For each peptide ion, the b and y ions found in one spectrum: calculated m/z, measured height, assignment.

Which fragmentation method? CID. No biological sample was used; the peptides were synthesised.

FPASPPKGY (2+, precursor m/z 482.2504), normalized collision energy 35
182.0812 7 y1
239.1026 8 y2
245.1284 20 b2
281.1552 7 y5++
316.1656 19 b3
363.2027 2 b7++
367.1976 2 y3
391.7134 7 b8++
403.1976 21 b4
408.7162 100 y8++
464.2504 17 y4
500.2504 2 b5
561.3031 65 y5
597.3031 2 b6
648.3351 33 y6
719.3723 46 y7
725.3981 9 b7
782.4196 5 b8
816.4250 4 y8

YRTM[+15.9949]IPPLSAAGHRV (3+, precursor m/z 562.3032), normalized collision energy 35
206.1268 2 y3++
234.6375 3 y4++
270.1561 8 y5++
274.1874 4 y2
284.6310 1 b4++
305.6746 7 y6++
320.1717 1 b2
341.1731 3 b5++
349.1906 19 y7++
389.6995 29 b6++
411.2463 12 y3
438.2258 50 b7++
454.2591 6 y9++
468.2677 67 y4
494.7679 58 b8++
502.7854 100 y10++
538.2839 19 b9++
539.3049 60 y5
568.2548 6 b4
573.8024 13 b10++
609.3210 24 b11++
610.3420 32 y6
637.8317 8 b12++
681.3389 69 b5
683.3690 7 y13++
697.3740 64 y7
706.3612 6 b13++
778.3916 3 b6
784.4117 2 b14++
810.4581 10 y8
907.5108 16 y9
988.5284 13 b8
1004.5636 4 y10
1075.5604 3 b9
1146.5975 2 b10

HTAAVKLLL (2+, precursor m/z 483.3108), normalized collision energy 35
239.1139 40 b2
240.6319 4 b5++
245.1860 21 y2
304.6794 1 b6++
310.1510 3 b3
358.2700 4 y3
361.2214 21 b7++
381.1881 8 b4
414.7813 1 y8++
417.7634 100 b8++
486.3650 3 y4
585.4334 6 y5
608.3515 18 b6
656.4705 11 y6
721.4355 14 b7
727.5076 51 y7
828.5553 23 y8
834.5196 3 b8

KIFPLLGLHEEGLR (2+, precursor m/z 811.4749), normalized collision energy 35
288.2030 1 y2
345.2245 6 y3
389.2547 9 b3
455.7407 1 y8++
474.2671 9 y4
486.3075 1 b4
512.2827 4 y9++
568.8248 5 y10++
574.8450 1 b10++
599.3915 5 b5
603.3097 8 y5
617.3511 38 y11++
667.8770 2 b12++
690.8853 100 y12++
712.4756 16 b6
724.4190 3 b13++
740.3686 21 y6
747.4274 37 y13++
769.4971 6 b7
853.4526 9 y7
882.5811 6 b8
910.4741 53 y8
1019.6401 5 b9
1023.5582 19 y9
1136.6422 7 y10
1148.6826 8 b10
1233.6949 78 y11
1277.7252 6 b11
1380.7634 10 y12
1447.8308 4 b13
1493.8475 2 y13

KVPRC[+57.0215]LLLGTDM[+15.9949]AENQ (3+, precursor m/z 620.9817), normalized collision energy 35
261.1194 7 y2
390.1619 3 y3
434.2653 4 b7++
461.1991 2 y4
490.8073 10 b8++
519.3181 2 b9++
569.8419 2 b10++
627.3553 4 b11++
700.8730 15 b12++
723.2614 2 y6
736.3916 28 b13++
768.8609 1 y13++
800.9129 100 b14++
817.3873 6 y14++
857.9344 90 b15++
866.9214 7 y15++
867.5233 4 b7
881.3306 4 y8
994.4146 2 y9

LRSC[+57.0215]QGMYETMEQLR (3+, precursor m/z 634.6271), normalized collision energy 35
270.1924 3 b2
288.2030 19 y2
338.6760 5 y5++
351.6712 2 b6++
389.1998 14 y6++
416.2616 30 y3
417.1915 31 b7++
453.7211 7 y7++
498.7231 45 b8++
517.2551 10 b4
535.2527 32 y8++
545.3042 100 y4
563.2444 50 b9++
600.7730 6 y9++
613.7682 50 b10++
629.2838 2 y10++
645.3137 7 b5
676.3447 48 y5
679.2885 67 b11++
702.3351 13 b6
743.8098 38 b12++
777.3923 67 y6
807.8391 66 b13++
816.8444 4 y13++
833.3757 50 b7
864.3811 67 b14++
906.4349 32 y7
996.4390 16 b8
1069.4983 20 y8
1125.4816 11 b9
1226.5293 3 b10

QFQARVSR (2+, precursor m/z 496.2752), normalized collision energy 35
175.1190 45 y1
259.1639 1 y4++
262.1510 13 y2
276.1343 3 b2
294.6824 4 y5++
316.1692 8 b5++
358.7117 7 y6++
361.2194 9 y3
365.7034 4 b6++
404.1928 5 b3
409.2194 20 b7++
432.2459 28 y7++
475.2299 17 b4
631.3311 53 b5
730.3995 100 b6
817.4315 71 b7

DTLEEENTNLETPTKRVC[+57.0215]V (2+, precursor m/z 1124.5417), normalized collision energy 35
459.2086 3 b4
533.2864 14 y4
588.2512 3 b5
661.3814 6 y5
709.3770 2 y12++
717.2938 6 b6
762.4291 4 y6
766.3985 11 y13++
830.9198 7 y14++
831.3367 16 b7
859.4818 100 y7
895.4411 13 y15++
932.3843 8 b8
936.4527 17 b16++
960.5295 92 y8
985.9869 15 b17++
1016.5044 12 y17++
1046.4272 5 b9
1066.0022 11 b18++
1067.0282 94 y18++
1089.5721 37 y9
1159.5114 12 b10
1202.6561 21 y10
1288.5540 5 b11
1316.6991 21 y11
1389.6016 4 b12
1417.7468 15 y12
1531.7897 15 y13
1660.8323 6 y14
1789.8749 4 y15
1918.9175 2 y16

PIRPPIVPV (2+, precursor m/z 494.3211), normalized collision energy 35
215.1390 63 y2
314.2074 4 y3
367.2452 3 b3
387.2552 4 b7++
435.7816 12 b8++
464.2980 1 b4
621.3970 3 y6
674.4348 6 b6
773.5032 100 b7
777.4981 1 y7

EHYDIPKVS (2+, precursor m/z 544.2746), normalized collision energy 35
205.1183 28 y2
267.1088 23 b2
329.6452 1 b5++
333.2133 10 y3
411.2238 5 y7++
430.2660 100 y4
442.2191 28 b7++
479.7533 21 y8++
491.7533 43 b8++
658.3770 66 y6
755.3359 5 b6
821.4404 53 y7
883.4308 22 b7
958.4993 3 y8